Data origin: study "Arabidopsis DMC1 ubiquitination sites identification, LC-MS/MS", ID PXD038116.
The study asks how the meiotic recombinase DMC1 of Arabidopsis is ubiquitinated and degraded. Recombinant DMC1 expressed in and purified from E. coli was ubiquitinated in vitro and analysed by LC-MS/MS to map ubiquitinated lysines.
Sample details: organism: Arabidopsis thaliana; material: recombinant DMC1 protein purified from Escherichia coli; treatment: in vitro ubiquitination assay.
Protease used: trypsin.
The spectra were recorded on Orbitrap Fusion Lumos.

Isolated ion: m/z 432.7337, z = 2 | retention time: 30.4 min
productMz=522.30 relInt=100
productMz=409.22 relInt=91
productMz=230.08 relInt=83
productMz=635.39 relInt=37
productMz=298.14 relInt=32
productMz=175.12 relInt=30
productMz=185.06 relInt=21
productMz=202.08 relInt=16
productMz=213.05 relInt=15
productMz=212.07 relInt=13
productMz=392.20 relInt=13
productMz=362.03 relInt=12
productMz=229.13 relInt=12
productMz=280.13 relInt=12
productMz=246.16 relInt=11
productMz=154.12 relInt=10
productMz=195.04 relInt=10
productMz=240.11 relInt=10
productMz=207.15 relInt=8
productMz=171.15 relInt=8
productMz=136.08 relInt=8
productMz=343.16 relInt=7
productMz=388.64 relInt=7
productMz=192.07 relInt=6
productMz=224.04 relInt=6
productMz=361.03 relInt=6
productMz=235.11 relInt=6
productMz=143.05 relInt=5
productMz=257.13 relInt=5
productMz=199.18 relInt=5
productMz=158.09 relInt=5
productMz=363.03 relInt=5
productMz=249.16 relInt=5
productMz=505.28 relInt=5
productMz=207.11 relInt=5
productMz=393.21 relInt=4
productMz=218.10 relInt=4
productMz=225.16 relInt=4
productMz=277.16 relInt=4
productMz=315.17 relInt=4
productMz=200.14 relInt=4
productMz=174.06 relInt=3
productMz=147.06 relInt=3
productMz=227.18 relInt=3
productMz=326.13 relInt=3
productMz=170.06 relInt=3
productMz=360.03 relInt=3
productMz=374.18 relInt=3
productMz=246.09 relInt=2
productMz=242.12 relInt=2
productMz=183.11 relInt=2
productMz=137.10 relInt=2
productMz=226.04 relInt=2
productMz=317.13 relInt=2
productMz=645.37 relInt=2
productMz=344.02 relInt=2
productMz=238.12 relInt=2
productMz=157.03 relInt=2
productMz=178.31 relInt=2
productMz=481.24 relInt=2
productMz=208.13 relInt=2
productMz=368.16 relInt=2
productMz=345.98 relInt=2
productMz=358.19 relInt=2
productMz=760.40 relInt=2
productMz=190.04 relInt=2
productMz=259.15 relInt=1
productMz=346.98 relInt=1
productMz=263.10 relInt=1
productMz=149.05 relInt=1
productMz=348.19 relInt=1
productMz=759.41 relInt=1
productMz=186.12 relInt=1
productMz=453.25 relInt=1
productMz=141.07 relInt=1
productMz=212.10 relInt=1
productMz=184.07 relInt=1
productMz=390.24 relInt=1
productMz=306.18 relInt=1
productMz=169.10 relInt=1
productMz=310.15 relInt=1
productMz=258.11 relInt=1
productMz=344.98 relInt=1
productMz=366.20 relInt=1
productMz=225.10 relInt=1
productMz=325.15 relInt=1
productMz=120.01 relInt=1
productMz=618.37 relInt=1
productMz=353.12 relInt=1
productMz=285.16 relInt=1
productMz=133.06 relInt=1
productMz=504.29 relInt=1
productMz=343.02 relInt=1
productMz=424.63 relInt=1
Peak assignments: 522.30 (y4+) | 409.22 (y3+) | 230.08 (b2+) | 635.39 (y5+) | 175.12 (y1+) | 202.08 (a2+) | 213.05 (b2-NH3+) | 212.07 (b2-H2O+) | 392.20 (y3-NH3+) | 229.13 (y2-NH3+) | 246.16 (y2+) | 136.08 (imm(Y)) | 343.16 (b3+) | 235.11 (internal YA) | 199.18 (internal II-CO) | 158.09 (y1-NH3+) | 249.16 (internal IY-CO) | 505.28 (y4-NH3+) | 207.11 (internal YA-CO) | 277.16 (internal IY) | 315.17 (a3+) | 227.18 (internal II) | 326.13 (b3-NH3+) | 348.19 (internal IYA) | 390.24 (internal IIY) | 325.15 (b3-H2O+) | 618.37 (y5-NH3+) | 504.29 (y4-H2O+)
What it could be:
1. DNIIYAR (prob. 0.99)
Calculated mass: 863.4501 Da; Matched intensity: 65%; Precursor neutral mass: 863.453 Da